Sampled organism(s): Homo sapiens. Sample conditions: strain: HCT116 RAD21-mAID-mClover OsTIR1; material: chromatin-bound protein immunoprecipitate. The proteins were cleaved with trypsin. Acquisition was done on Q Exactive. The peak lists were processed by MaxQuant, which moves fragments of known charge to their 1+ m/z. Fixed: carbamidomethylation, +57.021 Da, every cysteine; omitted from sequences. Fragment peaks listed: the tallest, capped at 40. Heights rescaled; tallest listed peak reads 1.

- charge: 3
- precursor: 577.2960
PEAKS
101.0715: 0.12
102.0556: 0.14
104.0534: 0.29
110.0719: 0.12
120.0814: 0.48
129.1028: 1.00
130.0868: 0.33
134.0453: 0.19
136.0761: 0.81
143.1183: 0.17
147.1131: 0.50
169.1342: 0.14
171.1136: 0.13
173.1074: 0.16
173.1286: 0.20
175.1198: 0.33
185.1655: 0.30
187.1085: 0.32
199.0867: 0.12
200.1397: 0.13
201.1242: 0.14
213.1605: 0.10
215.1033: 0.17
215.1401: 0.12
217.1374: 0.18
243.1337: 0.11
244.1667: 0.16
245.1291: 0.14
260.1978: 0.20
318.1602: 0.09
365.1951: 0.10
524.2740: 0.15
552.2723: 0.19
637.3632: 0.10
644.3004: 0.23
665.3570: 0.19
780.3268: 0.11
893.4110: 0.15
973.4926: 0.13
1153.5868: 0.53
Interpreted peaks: y1+ at 175.1198, b2+ at 213.1605, b6-NH3+ at 665.3570, a2+ at 185.1655, immonium Q at 101.0715, immonium E at 102.0556, immonium M at 104.0534
Candidate: VLDPEKQADMLDSLR
Match confidence: tentative, 50%
Other candidates: TTQTHRETAGDGKSIK (doubtful, 15%)
The evidence is split between these peptides.
Observed mass: 1728.866 Da